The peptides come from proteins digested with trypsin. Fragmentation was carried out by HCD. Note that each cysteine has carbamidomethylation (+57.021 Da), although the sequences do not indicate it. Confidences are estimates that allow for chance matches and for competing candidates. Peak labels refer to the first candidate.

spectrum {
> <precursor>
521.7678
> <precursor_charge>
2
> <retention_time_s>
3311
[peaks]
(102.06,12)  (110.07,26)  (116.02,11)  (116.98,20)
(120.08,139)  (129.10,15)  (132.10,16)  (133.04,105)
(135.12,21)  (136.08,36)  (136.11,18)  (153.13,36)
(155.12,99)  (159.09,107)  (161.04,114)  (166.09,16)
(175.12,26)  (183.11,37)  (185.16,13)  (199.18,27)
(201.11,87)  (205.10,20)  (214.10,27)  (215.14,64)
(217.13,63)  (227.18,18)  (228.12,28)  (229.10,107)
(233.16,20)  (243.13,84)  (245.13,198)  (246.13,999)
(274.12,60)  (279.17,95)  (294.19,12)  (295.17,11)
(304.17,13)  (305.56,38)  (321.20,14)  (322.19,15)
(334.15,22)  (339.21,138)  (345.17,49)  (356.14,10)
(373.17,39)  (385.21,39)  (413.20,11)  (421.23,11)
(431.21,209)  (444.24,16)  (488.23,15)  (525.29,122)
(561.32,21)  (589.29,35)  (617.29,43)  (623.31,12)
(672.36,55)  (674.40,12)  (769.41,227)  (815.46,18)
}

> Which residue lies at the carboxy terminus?
Lysine, symbol K.

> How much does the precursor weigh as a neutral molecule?
Computed: 1041.521 Da. Method: (m/z − 1.00728) × 2.

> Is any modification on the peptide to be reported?
Yes; a heavy SILAC label on K7.

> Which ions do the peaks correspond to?
y1 (153.13) | y2 (339.21) | y3 (525.29) | y4 (672.36) | y5 (769.41) | y5 2+ (385.21) | b2 (274.12) | y1-H2O (135.12) | y1-NH3 (136.11) | y2-H2O (321.20) | y2-NH3 (322.19) | a1 (133.04) | a2 (246.13) | int PF-CO (217.13) | int PF (245.13) | int FW (334.15) | int WW-CO (345.17) | int WW (373.17) | int PFW (431.21) | int PFWW (617.29) | immonium F (120.08) | immonium W (159.09)

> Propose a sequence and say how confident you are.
{"CIPFWWK[+6.0201]": 0.99}

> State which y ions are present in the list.
y1, y2, y3, y4 and y5.

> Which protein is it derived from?
Low-density lipoprotein receptor-related protein 1B (Lrp1b, Q9JI18), residues 3329 to 3335 (not unique: other genes encoding it, 1).